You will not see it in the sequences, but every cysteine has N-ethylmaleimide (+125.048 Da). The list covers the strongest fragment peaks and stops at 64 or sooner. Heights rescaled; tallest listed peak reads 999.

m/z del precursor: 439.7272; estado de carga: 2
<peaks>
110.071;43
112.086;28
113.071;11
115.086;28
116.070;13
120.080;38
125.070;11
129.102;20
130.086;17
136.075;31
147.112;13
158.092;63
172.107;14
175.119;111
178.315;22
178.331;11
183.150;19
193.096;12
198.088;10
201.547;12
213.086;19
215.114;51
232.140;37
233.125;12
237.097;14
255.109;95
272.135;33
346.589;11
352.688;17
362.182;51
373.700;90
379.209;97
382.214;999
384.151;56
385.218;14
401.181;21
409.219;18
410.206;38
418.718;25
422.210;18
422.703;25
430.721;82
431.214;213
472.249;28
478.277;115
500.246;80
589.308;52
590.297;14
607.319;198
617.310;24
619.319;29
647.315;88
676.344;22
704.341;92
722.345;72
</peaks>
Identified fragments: y1+ 175.119 | y2+ 232.140 | y3+ 379.209 | y4+ 478.277 | y5+ 607.319 | y6++ 382.214 | b2+ 272.135 | b3+ 401.181 | b4+ 500.246 | b5+ 647.315 | b6+ 704.341 | y1-NH3+ 158.092 | y2-NH3+ 215.114 | y3-NH3+ 362.182 | y5-H2O+ 589.308 | y5-NH3+ 590.297 | y6-NH3++ 373.700 | b2-NH3+ 255.109 | b3-NH3+ 384.151 | a4+ 472.249 | a5+ 619.319 | a6+ 676.344 | prec-H2O++ 430.721 | prec-NH3++ 431.214 | internal REV 385.218 | Imm-R-NH3 112.086 | Imm-F 120.080
Candidate: DREVFGR
Match confidence: 99%
Modified residues: none
Chemical formula: C37H59N13O12
Mass error: -0.9 ppm
Backbone bonds with an ion: 6 of 6
Neutral mass: 877.440 Da
Residues the ladder does not order: none

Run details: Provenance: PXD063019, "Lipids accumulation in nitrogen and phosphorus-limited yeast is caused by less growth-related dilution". The study's record names Yarrowia lipolytica and Rhodotorula toruloides. Sample conditions: strain: IFO0880; material: cells; method: label-free data-dependent acquisition, Orbitrap Fusion Lumos. The proteins were cleaved with trypsin. Precursor fragmentation: HCD.